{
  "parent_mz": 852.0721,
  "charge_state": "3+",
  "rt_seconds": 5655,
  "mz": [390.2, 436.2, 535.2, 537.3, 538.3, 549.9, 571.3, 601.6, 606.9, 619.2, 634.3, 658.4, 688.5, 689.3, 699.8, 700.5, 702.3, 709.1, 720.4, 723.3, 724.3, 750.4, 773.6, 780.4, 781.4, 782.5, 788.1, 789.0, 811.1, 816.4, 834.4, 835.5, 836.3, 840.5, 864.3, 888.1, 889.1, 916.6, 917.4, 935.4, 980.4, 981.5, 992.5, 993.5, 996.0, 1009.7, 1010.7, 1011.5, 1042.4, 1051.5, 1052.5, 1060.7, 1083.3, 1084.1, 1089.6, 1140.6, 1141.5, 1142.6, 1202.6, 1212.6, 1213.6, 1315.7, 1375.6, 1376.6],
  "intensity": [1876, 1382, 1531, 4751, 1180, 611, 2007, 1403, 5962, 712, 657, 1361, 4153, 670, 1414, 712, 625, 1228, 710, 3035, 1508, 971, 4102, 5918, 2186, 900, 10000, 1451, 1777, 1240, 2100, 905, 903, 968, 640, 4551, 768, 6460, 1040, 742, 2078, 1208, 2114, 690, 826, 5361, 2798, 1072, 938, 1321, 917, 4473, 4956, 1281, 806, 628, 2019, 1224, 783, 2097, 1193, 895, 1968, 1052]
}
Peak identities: y(3) +SQR (390.2), y(4) +F (537.3), y(5) +W (723.3), y(6) +G (780.4), y(8) +EA (980.4), y(9) +A (1051.5), b(4) (750.4), b(6) +YE (1042.4), b(7) +V (1141.5), b(8) +A (1212.6), b(8)++ (606.9), b(9) +Y (1375.6), b(9)++ (688.5), b(11)++ +QA (788.1), b(13)++ +EA (888.1), b(14)++ +G (916.6), b(15)++ +W (1009.7), b(16)++ +F (1083.3), y(7)-NH3 (834.4), b(3)-H2O (619.2), y(4) iso1 (538.3), y(5) iso1 (724.3), y(6) iso1 (781.4), y(7)-NH3 iso1 (835.5), y(8) iso1 (981.5), y(9) iso1 (1052.5), b(7) iso1 (1142.6), b(8) iso1 (1213.6), b(9) iso1 (1376.6)
Best match: [+304.2071]-DGC[+57.0215]LYEVAYQAEAGWFSQR [0.99]
PTMs: a TMTpro tag on the N-terminus and carbamidomethylation on C3
Monoisotopic mass: 2553.1919 Da
Precursor mass error: +1.0 ppm
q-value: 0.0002
Protein match: Nuclear pore complex protein Nup155 (NUP155, O75694)
Location: 232-250
Residues the ladder does not order: D1-L4, Y5-E6, E12-A13, S17-R19

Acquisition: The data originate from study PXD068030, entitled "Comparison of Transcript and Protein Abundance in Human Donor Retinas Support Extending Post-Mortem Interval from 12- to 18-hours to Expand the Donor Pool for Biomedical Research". Species sampled: Homo sapiens. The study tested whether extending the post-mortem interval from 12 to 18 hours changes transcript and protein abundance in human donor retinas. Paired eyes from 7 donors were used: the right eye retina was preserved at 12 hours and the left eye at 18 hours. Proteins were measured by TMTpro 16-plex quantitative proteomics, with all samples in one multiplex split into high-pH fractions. Conditions of this sample: material: retina (macular punch inferior to fovea); mixed in multiplex: post-mortem interval 12 h and 18 h, 7 donors; fraction: high pH fraction 24% acetonitrile. Cleavage enzyme: trypsin. Spectra were recorded on Orbitrap Eclipse using CID fragmentation. Fragment tolerance: 0.5 m/z.